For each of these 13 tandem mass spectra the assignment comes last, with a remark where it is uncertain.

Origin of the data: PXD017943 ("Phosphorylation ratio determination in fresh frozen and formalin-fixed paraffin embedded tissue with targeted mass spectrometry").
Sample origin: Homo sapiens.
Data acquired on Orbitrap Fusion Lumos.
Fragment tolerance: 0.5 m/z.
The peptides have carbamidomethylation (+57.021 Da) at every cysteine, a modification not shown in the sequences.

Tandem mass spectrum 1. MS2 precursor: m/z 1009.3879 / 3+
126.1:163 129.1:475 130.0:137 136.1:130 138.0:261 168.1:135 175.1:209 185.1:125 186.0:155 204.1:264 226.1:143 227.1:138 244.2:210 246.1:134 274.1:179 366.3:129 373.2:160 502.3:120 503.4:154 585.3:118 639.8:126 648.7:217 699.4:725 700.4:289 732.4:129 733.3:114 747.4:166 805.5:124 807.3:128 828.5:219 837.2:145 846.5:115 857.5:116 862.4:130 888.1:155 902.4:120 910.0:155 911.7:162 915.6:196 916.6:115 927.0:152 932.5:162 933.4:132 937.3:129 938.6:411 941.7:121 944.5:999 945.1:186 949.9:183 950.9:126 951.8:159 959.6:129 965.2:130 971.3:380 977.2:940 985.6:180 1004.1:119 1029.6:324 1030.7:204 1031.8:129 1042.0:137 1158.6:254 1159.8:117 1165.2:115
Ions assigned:
175.1 → y1
503.4 → y4
699.4 → y6
828.5 → y7
915.6 → y8
1029.6 → y9
1158.6 → y10
244.2 → b2
373.2 → b3
502.3 → b4
732.4 → b6
747.4 → y13-H3PO4²⁺
226.1 → b2-H2O
585.3 → b5-H2O or y5-NH3
977.2 → precursor-H3PO4³⁺
136.1 → immonium Y
700.4 → y6 isotope
916.6 → y8 isotope
1030.7 → y9 isotope
Call: KDEETEES(+79.97)EYDS(+79.97)EHENSEPVTNIR (0.65); or KDEET(+79.97)EESEYDS(+79.97)EHENSEPVTNIR (0.25); or KDEETEESEY(+79.97)DS(+79.97)EHENSEPVTNIR (0.05)
The site of the modification is ambiguous.

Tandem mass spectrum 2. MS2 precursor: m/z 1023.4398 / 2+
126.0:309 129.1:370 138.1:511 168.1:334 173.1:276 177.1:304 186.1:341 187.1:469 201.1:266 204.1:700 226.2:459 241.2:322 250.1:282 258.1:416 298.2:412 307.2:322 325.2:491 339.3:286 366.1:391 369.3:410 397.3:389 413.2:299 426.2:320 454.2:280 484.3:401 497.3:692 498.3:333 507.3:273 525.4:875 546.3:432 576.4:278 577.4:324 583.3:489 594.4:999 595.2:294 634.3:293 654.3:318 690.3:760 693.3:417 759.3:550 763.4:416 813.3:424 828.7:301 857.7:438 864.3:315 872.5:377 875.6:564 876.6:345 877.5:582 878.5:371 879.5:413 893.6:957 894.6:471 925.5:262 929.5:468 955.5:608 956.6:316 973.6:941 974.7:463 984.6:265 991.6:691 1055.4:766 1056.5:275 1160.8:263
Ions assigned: -
Call: no peptide assigned

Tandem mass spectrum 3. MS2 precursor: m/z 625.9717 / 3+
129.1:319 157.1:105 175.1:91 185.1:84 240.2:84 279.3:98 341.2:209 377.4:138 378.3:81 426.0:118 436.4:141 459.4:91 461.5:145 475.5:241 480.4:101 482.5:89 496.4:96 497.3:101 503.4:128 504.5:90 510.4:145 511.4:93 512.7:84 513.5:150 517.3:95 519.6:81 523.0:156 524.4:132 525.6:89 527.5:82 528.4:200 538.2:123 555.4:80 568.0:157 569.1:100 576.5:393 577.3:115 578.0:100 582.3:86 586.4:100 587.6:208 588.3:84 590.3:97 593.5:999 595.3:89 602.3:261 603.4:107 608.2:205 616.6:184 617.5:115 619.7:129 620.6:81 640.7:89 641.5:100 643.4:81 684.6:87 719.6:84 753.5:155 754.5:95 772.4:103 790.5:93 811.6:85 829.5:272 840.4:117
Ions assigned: -
Call: unassigned

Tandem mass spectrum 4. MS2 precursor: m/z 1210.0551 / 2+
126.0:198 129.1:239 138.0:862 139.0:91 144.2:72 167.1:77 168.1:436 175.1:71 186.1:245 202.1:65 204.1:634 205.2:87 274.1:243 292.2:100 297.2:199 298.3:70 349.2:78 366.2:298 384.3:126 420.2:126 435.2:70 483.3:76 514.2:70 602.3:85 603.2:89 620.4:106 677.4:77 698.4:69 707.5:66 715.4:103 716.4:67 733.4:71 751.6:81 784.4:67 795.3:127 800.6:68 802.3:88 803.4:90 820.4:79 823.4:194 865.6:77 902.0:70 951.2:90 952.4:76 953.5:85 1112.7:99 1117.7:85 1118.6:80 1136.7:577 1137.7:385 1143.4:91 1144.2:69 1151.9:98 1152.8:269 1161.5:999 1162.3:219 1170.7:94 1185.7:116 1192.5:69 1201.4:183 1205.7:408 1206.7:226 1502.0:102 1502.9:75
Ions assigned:
175.1 → y1
349.2 → y3
420.2 → y4
677.4 → y7
865.6 → y9
1136.7 → y12
800.6 → y16²⁺
951.2 → y19²⁺
202.1 → b2
733.4 → b7
820.4 → b8
1205.7 → y13-H3PO4
707.5 → y14-H2O²⁺
1502.0 → y16-H3PO4
751.6 → y16-H3PO4²⁺
795.3 → y17-H3PO4²⁺
902.0 → y19-H3PO4²⁺
1117.7 → y23-H3PO4²⁺
715.4 → b7-H2O
802.3 → b8-H2O
803.4 → b8-NH3
1185.7 → b12-H3PO4
602.3 → b6-H2O or y6-H2O
620.4 → y6 or b6
1161.5 → precursor-H3PO4²⁺
1201.4 → precursor-H2O²⁺
1137.7 → y12 isotope
1206.7 → y13-H3PO4 isotope
Call: SNSTETLSPAKS(+79.97)PSSSTGSIASSR (0.95)
Precursor mass error: +1.9 ppm

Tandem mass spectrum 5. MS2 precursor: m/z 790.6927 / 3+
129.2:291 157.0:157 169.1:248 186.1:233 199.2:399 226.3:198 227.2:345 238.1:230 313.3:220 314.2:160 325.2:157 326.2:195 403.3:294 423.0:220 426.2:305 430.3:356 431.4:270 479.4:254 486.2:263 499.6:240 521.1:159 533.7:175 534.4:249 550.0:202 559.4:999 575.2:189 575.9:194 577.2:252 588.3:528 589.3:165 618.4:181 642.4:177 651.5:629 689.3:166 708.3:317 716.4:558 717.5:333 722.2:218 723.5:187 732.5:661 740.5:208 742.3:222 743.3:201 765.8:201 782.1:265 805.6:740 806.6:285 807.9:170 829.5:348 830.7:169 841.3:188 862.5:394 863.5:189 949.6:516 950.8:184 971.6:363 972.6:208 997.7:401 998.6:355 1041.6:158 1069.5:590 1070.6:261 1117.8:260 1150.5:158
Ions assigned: -
Call: unidentified

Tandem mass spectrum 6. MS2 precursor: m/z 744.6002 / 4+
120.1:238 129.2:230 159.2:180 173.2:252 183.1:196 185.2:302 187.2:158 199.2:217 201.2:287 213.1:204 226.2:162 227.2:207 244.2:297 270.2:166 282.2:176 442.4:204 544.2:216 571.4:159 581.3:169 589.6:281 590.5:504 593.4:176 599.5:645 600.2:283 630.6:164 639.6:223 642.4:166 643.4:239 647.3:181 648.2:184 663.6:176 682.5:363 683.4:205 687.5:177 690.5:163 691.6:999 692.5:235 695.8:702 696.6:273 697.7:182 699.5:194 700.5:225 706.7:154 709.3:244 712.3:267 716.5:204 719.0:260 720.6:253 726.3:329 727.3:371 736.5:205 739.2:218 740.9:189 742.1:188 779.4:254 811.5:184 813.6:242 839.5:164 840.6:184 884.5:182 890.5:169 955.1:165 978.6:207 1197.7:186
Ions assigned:
244.2 → y2
442.4 → y4
571.4 → y5
699.5 → y6
813.6 → y7
884.5 → y8
1197.7 → y11
691.6 → y13²⁺
740.9 → y14²⁺
201.2 → b2
709.3 → b6
129.2 → y1-H2O
226.2 → y2-H2O
227.2 → y2-NH3
183.1 → b2-H2O
270.2 → b3-H3PO4
811.5 → b8-H3PO4
173.2 → a2 or y3²⁺
682.5 → b7-H3PO4 or y6-NH3
720.6 → precursor-H3PO4⁴⁺
Call: SLS(+79.97)PEDAESLSVLSVPSPDTANQEPTPK (0.80); or S(+79.97)LSPEDAESLSVLSVPSPDTANQEPTPK (0.05); or SLSPEDAES(+79.97)LSVLSVPSPDTANQEPTPK (0.05); or SLSPEDAESLS(+79.97)VLSVPSPDTANQEPTPK (0.05)
The site of the modification is ambiguous.

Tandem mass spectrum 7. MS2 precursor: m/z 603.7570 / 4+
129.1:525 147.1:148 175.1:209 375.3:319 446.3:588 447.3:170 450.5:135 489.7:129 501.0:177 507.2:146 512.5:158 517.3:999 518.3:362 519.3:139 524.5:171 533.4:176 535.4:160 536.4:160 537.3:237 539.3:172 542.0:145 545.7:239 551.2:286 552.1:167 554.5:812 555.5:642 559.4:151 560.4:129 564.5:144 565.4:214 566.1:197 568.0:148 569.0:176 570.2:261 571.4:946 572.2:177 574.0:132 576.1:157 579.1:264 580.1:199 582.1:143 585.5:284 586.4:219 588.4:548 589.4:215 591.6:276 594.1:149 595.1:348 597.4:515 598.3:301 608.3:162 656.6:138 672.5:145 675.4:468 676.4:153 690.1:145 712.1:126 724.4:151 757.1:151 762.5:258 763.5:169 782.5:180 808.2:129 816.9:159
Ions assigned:
175.1 → y1
375.3 → y3
446.3 → y4
517.3 → y5
588.4 → y6
675.4 → y7
762.5 → y8
554.5 → y12²⁺
507.2 → b4
782.5 → b15²⁺
447.3 → y4 isotope
518.3 → y5 isotope
589.4 → y6 isotope
676.4 → y7 isotope
Call: HS(+79.97)DSGSDSKHDATASSSSAAATVR (0.60); or HSDSGS(+79.97)DSKHDATASSSSAAATVR (0.10); or HSDS(+79.97)GSDSKHDATASSSSAAATVR (0.10); or HSDSGSDS(+79.97)KHDATASSSSAAATVR (0.10); or another sequence or form (0.10)
The site of the modification is ambiguous.

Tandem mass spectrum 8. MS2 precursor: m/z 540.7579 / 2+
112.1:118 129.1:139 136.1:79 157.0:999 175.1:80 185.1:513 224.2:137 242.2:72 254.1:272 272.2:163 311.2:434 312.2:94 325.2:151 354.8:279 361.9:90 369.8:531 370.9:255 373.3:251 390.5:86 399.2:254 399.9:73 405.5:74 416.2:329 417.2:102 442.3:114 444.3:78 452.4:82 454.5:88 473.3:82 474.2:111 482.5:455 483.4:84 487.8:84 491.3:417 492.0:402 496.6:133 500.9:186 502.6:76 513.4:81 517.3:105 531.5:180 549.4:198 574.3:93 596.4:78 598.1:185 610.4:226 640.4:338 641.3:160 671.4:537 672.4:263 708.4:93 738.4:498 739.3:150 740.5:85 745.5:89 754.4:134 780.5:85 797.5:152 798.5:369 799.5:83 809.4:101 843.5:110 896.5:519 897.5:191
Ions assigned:
175.1 → y1
373.3 → y3
738.4 → y6
369.8 → y6²⁺
809.4 → y7
405.5 → y7²⁺
896.5 → y8
185.1 → b2
272.2 → b3
708.4 → b7
442.3 → y4-H3PO4
640.4 → y6-H3PO4
798.5 → y8-H3PO4
399.9 → y8-H3PO4²⁺
254.1 → b3-H2O
325.2 → b4-H2O
610.4 → b7-H3PO4
157.0 → a2 or y1-H2O
491.3 → precursor-H3PO4²⁺
739.3 → y6 isotope
799.5 → y8-H3PO4 isotope
897.5 → y8 isotope
Call: AISAPTS(+79.97)PTR (0.90); or AISAPT(+79.97)SPTR (0.05)
The site of the modification is ambiguous.
Precursor mass error: +0.0 ppm

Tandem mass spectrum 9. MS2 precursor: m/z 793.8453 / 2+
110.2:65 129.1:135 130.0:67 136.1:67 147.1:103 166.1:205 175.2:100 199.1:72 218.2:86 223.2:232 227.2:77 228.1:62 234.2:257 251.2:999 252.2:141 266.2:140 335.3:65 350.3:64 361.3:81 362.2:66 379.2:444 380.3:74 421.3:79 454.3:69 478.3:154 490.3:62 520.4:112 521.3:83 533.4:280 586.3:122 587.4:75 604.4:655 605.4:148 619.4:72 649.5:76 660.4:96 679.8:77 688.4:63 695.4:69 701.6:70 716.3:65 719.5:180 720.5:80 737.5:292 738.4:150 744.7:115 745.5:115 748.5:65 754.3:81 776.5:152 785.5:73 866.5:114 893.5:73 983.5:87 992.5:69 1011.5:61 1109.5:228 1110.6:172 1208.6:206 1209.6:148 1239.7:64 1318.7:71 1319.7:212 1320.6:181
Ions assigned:
175.2 → y1
335.3 → y2
533.4 → y4
604.4 → y5
719.5 → y6
866.5 → y7
1109.5 → y8
1208.6 → y9
737.5 → y11²⁺
251.2 → b2
379.2 → b3
478.3 → b4
983.5 → b7
586.3 → y5-H2O
701.6 → y6-H2O
1318.7 → y10-H2O
1319.7 → y10-NH3
361.3 → b3-H2O
223.2 → a2
110.2 → immonium H
380.3 → b3 isotope
605.4 → y5 isotope
720.5 → y6 isotope
1110.6 → y8 isotope
1209.6 → y9 isotope
1320.6 → y10-NH3 isotope
Call: LHQVY(+79.97)FDAPTCR (0.95)
Precursor mass error: +0.7 ppm

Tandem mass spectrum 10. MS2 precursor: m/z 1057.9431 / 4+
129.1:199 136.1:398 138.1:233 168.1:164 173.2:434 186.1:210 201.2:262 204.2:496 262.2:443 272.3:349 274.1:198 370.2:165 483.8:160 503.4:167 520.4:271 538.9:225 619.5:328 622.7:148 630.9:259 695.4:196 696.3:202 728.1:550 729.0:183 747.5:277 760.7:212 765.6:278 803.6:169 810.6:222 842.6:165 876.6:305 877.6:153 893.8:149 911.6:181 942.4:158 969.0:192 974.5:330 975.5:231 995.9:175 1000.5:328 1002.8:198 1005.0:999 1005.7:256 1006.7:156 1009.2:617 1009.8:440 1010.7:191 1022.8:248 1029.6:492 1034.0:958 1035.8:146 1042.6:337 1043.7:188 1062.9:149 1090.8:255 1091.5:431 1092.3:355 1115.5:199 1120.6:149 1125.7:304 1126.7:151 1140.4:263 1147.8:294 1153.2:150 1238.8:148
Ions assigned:
262.2 → y2
520.4 → y4
619.5 → y5
747.5 → y6
876.6 → y7
538.9 → y9²⁺
622.7 → y10²⁺
1091.5 → y18²⁺
1140.4 → y19²⁺
760.7 → y19³⁺
969.0 → y24³⁺
1035.8 → y26³⁺
201.2 → b2
911.6 → b8
1125.7 → b10
1238.8 → b11
630.9 → y11-H3PO4²⁺
1042.6 → y18-H3PO4²⁺
1147.8 → y20-H3PO4²⁺
173.2 → a2
503.4 → y8²⁺ or y4-NH3
695.4 → y12-H3PO4²⁺ or y18-H3PO4³⁺
728.1 → y18³⁺ or y19-H3PO4³⁺
810.6 → b7 or b21³⁺
877.6 → y7 isotope
1126.7 → b10 isotope
Call: SLEETLHTVDLSS(+79.97)DDDLPHDEEALEDS(+79.97)AEEKVEESR (0.50); or SLEETLHTVDLS(+79.97)SDDDLPHDEEALEDS(+79.97)AEEKVEESR (0.45)
The site of the modification is ambiguous.

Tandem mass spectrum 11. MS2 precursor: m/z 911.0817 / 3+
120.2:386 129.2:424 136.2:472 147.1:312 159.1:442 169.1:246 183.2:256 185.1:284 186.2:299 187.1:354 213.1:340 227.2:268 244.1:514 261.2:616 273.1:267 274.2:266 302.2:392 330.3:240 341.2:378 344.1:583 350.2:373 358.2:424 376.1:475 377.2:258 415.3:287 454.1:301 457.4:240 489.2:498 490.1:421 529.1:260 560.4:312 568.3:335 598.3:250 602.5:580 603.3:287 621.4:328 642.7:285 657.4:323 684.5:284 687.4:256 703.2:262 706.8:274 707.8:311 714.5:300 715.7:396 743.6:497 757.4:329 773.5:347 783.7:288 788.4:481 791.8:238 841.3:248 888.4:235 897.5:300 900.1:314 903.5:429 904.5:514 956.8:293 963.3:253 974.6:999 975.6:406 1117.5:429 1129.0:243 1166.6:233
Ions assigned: -
Call: none found

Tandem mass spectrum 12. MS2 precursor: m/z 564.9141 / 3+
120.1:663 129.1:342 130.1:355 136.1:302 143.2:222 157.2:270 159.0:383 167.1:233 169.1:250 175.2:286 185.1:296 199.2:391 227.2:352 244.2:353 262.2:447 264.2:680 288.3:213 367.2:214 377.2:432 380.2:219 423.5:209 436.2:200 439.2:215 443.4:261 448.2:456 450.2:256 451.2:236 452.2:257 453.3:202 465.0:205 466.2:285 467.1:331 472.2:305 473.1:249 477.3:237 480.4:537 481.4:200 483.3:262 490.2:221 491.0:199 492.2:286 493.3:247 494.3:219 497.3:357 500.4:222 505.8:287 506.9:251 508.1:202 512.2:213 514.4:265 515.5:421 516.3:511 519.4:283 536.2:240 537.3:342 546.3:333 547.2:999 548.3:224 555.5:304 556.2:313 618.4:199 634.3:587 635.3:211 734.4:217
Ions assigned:
175.2 → y1
262.2 → y2
377.2 → y3
448.2 → y4
634.3 → y5
480.4 → y8²⁺
734.4 → b7
157.2 → y1-H2O
452.2 → b5-H2O
367.2 → b8-H3PO4²⁺ or y6²⁺
159.0 → immonium W
635.3 → y5 isotope
Call: STSPPPS(+79.97)PEVWADSR (0.40); or STS(+79.97)PPPSPEVWADSR (0.35); or S(+79.97)TSPPPSPEVWADSR (0.10); or ST(+79.97)SPPPSPEVWADSR (0.10)
The site of the modification is ambiguous.

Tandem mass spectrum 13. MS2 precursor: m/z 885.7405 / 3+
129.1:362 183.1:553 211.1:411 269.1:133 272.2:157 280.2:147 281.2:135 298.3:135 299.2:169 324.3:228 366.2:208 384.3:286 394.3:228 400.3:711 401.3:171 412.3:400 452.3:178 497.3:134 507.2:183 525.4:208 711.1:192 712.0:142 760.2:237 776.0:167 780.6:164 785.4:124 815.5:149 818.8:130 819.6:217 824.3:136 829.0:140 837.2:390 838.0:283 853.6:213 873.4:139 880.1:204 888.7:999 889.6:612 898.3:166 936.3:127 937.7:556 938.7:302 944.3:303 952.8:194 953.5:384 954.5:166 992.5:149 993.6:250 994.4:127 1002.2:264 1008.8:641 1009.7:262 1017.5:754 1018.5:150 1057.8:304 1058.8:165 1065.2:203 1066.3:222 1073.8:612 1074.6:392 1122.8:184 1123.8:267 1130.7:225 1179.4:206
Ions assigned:
400.3 → y3
760.2 → y12²⁺
824.3 → y13²⁺
937.7 → y15²⁺
1002.2 → y16²⁺
1066.3 → y17²⁺
1122.8 → y18²⁺
1179.4 → y19²⁺
299.2 → b4
412.3 → b5
525.4 → b6
837.2 → b22³⁺
129.1 → y1-H2O
1073.8 → y18-H3PO4²⁺
394.3 → b5-H2O
992.5 → b18-H2O²⁺
384.3 → a5
507.2 → y12³⁺ or b6-H2O
785.4 → b15-H2O²⁺ or b21³⁺
888.7 → y15-H3PO4²⁺ or y14²⁺
401.3 → y3 isotope
Call: GGSPIIQEPEEPSEHREESS(+79.97)PRK (0.70); or GGSPIIQEPEEPS(+79.97)EHREESSPRK (0.15); or GGSPIIQEPEEPSEHREES(+79.97)SPRK (0.05)
The site of the modification is ambiguous.